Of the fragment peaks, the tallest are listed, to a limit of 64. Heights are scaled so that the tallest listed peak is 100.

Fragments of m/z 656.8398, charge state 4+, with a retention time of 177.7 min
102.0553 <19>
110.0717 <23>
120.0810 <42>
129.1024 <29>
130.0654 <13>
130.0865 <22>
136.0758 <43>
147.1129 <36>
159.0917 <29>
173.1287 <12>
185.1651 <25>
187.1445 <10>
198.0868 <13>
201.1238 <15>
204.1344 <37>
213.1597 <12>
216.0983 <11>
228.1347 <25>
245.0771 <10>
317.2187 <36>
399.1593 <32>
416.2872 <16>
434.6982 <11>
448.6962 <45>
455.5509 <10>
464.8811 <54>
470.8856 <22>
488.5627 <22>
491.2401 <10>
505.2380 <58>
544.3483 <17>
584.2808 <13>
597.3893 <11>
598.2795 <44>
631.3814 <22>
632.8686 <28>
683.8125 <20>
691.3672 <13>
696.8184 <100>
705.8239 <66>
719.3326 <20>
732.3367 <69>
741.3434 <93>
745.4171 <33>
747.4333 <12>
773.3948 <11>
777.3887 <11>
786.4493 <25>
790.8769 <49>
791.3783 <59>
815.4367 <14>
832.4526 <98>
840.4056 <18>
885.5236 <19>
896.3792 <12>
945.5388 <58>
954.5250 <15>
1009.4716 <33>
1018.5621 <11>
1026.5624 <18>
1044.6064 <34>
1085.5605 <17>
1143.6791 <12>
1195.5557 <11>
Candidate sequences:
* RDSEHGDVLWNTAVVISNSGAVLGK | 99%
Modified residues: none
Formula: C113H182N34O38
Share of listed intensity explained: 74%
Bond coverage: 16 of 24
From protein: Beta-ureidopropionase (UPB1, Q9UBR1)
Stretches of unproven order: R1-D7, N11-T12, G20-A21
Annotated peaks:
696.8184 → b12-H2O^2
832.4526 → y9
741.3434 → b13^2
732.3367 → b13-H2O^2
705.8239 → b12^2
791.3783 → b14^2+i
945.5388 → y10
505.2380 → b9^2
790.8769 → b14^2
448.6962 → b8^2
598.2795 → b10^2
204.1344 → y2
147.1129 → y1
317.2187 → y3
1044.6064 → y11
745.4171 → y8
1009.4716 → b9
399.1593 → b7^2
129.1024 → y1-H2O
159.0917 → immonium W
185.1651 → int(VL-CO)
228.1347 → int(GAV)
110.0717 → immonium H
130.0865 → y1-NH3
470.8856 → b12^3
631.3814 → y7
102.0553 → immonium E
840.4056 → b15^2
544.3483 → y6
416.2872 → y4
201.1238 → int(IS)
198.0868 → int(NT-H2O)
213.1597 → int(VL)
896.3792 → b8
1143.6791 → y12
173.1287 → int(IS-CO)
216.0983 → int(NT)
1195.5557 → b10

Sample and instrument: Sample source (organism): Homo sapiens. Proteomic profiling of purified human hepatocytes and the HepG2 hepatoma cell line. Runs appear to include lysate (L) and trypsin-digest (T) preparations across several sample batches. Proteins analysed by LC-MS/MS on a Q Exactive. Sample details: method: Q Exactive, LC-MS/MS. Fragmented by HCD.